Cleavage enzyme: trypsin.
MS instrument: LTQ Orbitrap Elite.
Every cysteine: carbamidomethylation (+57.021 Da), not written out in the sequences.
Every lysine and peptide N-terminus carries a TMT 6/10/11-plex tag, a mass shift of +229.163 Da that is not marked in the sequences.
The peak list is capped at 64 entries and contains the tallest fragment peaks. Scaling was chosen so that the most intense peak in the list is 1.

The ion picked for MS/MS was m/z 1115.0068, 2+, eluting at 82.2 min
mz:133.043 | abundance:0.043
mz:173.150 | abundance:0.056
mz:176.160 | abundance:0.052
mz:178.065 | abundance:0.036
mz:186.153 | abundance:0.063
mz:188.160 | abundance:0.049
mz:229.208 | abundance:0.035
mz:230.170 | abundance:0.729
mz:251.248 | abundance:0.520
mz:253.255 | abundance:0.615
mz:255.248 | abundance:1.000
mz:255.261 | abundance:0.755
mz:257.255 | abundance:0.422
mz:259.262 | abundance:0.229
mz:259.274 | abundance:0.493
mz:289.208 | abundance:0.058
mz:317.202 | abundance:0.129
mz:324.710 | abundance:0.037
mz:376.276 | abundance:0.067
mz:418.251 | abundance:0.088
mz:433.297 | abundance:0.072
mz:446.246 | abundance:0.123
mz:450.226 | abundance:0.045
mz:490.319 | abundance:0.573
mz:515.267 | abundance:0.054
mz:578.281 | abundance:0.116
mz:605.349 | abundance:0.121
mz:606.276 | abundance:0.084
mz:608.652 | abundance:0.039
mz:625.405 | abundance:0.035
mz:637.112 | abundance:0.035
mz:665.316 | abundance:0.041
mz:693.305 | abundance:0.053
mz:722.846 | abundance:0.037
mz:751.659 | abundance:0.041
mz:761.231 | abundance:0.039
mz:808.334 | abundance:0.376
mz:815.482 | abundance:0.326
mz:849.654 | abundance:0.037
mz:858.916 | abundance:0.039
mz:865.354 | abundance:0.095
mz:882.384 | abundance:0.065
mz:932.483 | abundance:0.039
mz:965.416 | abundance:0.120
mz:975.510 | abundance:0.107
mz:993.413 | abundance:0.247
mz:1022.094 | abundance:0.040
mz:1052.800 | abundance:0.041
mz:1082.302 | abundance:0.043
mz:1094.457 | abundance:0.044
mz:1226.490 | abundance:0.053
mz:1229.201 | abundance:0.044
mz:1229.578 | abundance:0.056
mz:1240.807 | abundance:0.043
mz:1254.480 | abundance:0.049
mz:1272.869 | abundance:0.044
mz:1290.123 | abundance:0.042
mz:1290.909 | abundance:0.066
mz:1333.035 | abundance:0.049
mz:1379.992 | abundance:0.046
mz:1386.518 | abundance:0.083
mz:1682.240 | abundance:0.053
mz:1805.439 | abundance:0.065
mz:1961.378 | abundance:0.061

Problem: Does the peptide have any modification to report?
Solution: The answer is no.

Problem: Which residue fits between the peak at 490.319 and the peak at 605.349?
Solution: The spacing comes out at 115.030. That corresponds to aspartate (D), residue mass 115.027.

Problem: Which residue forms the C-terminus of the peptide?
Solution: Lysine, written K.

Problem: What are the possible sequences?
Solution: SECSDGQTCCPLDGGK
Reliability: 99%

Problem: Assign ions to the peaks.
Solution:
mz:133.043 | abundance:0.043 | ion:imm C(cam)
mz:173.150 | abundance:0.056 | ion:n/a
mz:176.160 | abundance:0.052 | ion:n/a
mz:178.065 | abundance:0.036 | ion:n/a
mz:186.153 | abundance:0.063 | ion:n/a
mz:188.160 | abundance:0.049 | ion:n/a
mz:229.208 | abundance:0.035 | ion:n/a
mz:230.170 | abundance:0.729 | ion:intact tag
mz:251.248 | abundance:0.520 | ion:n/a
mz:253.255 | abundance:0.615 | ion:n/a
mz:255.248 | abundance:1.000 | ion:n/a
mz:255.261 | abundance:0.755 | ion:n/a
mz:257.255 | abundance:0.422 | ion:n/a
mz:259.262 | abundance:0.229 | ion:n/a
mz:259.274 | abundance:0.493 | ion:n/a
mz:289.208 | abundance:0.058 | ion:a1
mz:317.202 | abundance:0.129 | ion:b1
mz:324.710 | abundance:0.037 | ion:n/a
mz:376.276 | abundance:0.067 | ion:y1
mz:418.251 | abundance:0.088 | ion:a2
mz:433.297 | abundance:0.072 | ion:y2
mz:446.246 | abundance:0.123 | ion:b2
mz:450.226 | abundance:0.045 | ion:n/a
mz:490.319 | abundance:0.573 | ion:y3
mz:515.267 | abundance:0.054 | ion:n/a
mz:578.281 | abundance:0.116 | ion:a3
mz:605.349 | abundance:0.121 | ion:y4
mz:606.276 | abundance:0.084 | ion:b3
mz:608.652 | abundance:0.039 | ion:n/a
mz:625.405 | abundance:0.035 | ion:n/a
mz:637.112 | abundance:0.035 | ion:n/a
mz:665.316 | abundance:0.041 | ion:a4
mz:693.305 | abundance:0.053 | ion:b4
mz:722.846 | abundance:0.037 | ion:n/a
mz:751.659 | abundance:0.041 | ion:n/a
mz:761.231 | abundance:0.039 | ion:n/a
mz:808.334 | abundance:0.376 | ion:b5
mz:815.482 | abundance:0.326 | ion:y6
mz:849.654 | abundance:0.037 | ion:n/a
mz:858.916 | abundance:0.039 | ion:n/a
mz:865.354 | abundance:0.095 | ion:b6
mz:882.384 | abundance:0.065 | ion:n/a
mz:932.483 | abundance:0.039 | ion:n/a
mz:965.416 | abundance:0.120 | ion:a7
mz:975.510 | abundance:0.107 | ion:y7
mz:993.413 | abundance:0.247 | ion:b7
mz:1022.094 | abundance:0.040 | ion:n/a
mz:1052.800 | abundance:0.041 | ion:n/a
mz:1082.302 | abundance:0.043 | ion:n/a
mz:1094.457 | abundance:0.044 | ion:b8
mz:1226.490 | abundance:0.053 | ion:a9
mz:1229.201 | abundance:0.044 | ion:n/a
mz:1229.578 | abundance:0.056 | ion:n/a
mz:1240.807 | abundance:0.043 | ion:n/a
mz:1254.480 | abundance:0.049 | ion:b9
mz:1272.869 | abundance:0.044 | ion:n/a
mz:1290.123 | abundance:0.042 | ion:n/a
mz:1290.909 | abundance:0.066 | ion:n/a
mz:1333.035 | abundance:0.049 | ion:n/a
mz:1379.992 | abundance:0.046 | ion:n/a
mz:1386.518 | abundance:0.083 | ion:n/a
mz:1682.240 | abundance:0.053 | ion:n/a
mz:1805.439 | abundance:0.065 | ion:n/a
mz:1961.378 | abundance:0.061 | ion:n/a

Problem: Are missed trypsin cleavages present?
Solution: Missed sites: 0.